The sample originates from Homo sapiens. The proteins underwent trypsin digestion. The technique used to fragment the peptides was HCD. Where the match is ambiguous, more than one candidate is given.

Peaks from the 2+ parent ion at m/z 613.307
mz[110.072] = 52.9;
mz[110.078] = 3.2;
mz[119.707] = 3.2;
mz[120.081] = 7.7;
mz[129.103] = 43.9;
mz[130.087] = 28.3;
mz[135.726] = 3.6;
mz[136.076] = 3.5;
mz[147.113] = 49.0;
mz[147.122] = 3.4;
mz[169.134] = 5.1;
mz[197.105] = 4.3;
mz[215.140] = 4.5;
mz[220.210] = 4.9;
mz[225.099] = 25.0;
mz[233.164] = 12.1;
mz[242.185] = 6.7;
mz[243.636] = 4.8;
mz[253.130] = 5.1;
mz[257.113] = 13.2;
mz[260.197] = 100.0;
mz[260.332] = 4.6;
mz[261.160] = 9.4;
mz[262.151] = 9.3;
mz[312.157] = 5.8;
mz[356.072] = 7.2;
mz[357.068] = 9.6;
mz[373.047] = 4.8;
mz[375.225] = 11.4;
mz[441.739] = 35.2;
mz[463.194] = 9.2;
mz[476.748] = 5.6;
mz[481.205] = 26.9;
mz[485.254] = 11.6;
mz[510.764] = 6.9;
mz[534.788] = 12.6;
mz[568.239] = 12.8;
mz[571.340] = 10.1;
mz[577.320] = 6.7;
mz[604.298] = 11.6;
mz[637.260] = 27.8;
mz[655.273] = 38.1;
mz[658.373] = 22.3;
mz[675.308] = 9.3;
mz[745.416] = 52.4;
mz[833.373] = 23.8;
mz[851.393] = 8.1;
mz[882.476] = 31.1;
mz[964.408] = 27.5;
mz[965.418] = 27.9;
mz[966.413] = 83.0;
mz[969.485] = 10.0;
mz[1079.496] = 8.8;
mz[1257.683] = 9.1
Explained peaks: 147.113 (y1) | 260.197 (y2) | 375.225 (y3) | 571.340 (y5) | 658.373 (y6) | 745.416 (y7) | 882.476 (y8) | 441.739 (y8^2) | 969.485 (y9) | 485.254 (y9^2) | 534.788 (y10^2) | 257.113 (b2) | 481.205 (b4) | 568.239 (b5) | 655.273 (b6) | 851.393 (b8) | 966.413 (b9) | 1079.496 (b10) | 129.103 (y1-H2O) | 130.087 (y1-NH3) | 242.185 (y2-H2O) | 476.748 (y9-NH3^2) | 463.194 (b4-H2O) | 637.260 (b6-H2O) | 833.373 (b8-H2O) | 604.298 (prec-H2O^2) | 197.105 (int(SH-CO)) | 225.099 (int(SH)) | 312.157 (int(PVD)) | 110.072 (imm H)
Peptide candidates:
1) [+42.0106]-DVSHSSPVDLK (0.99)
Formula: C52H84N14O20 | Protein: Ligand-dependent corepressor (LCOR, Q96JN0) | Measured neutral mass: 1224.599 Da | Order not shown by the fragments: P7-V8